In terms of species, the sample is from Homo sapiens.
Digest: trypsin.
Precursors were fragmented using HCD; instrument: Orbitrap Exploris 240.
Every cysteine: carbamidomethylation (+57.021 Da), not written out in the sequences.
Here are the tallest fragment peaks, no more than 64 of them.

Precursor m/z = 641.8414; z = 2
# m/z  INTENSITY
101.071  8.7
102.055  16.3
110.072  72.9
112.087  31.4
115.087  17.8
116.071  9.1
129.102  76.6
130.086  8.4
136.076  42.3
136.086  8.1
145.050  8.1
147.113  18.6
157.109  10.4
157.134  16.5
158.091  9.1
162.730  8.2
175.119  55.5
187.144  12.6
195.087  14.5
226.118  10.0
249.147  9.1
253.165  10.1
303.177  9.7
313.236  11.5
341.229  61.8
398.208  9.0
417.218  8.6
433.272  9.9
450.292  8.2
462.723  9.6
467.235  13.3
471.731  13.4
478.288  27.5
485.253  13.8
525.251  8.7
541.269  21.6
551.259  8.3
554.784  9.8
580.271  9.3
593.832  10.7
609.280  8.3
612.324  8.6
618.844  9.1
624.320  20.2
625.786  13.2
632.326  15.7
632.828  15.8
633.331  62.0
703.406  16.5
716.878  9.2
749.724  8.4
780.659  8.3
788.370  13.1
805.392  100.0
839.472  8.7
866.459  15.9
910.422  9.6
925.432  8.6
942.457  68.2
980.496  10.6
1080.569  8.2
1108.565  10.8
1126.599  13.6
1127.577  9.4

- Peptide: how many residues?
  Its length is 10 residues.

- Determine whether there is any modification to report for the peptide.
  None.

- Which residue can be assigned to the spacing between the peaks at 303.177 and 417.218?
  The separation is 114.041, consistent with asparagine (N) at residue mass 114.043.

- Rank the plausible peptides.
  AIRHPQYNQR
Est. probability: 0.99

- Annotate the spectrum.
  Imm-Q (101.071) | Imm-H (110.072) | Imm-R-NH3 (112.087) | Imm-Y (136.076) | y1-H2O (157.109) | a2 (157.134) | y1-NH3 (158.091) | y1 (175.119) | PQ internal (226.118) | y2 (303.177) | a3 (313.236) | b3 (341.229) | y3 (417.218) | a4 (450.292) | y7^2 (471.731) | b4 (478.288) | y8-NH3^2 (541.269) | b9^2 (554.784) | parent-H2O^2 (632.828) | parent-NH3^2 (633.331) | b6 (703.406) | y6-NH3 (788.370) | y6 (805.392) | b7 (866.459) | y7-NH3 (925.432) | y7 (942.457) | b8 (980.496) | a9 (1080.569) | b9 (1108.565)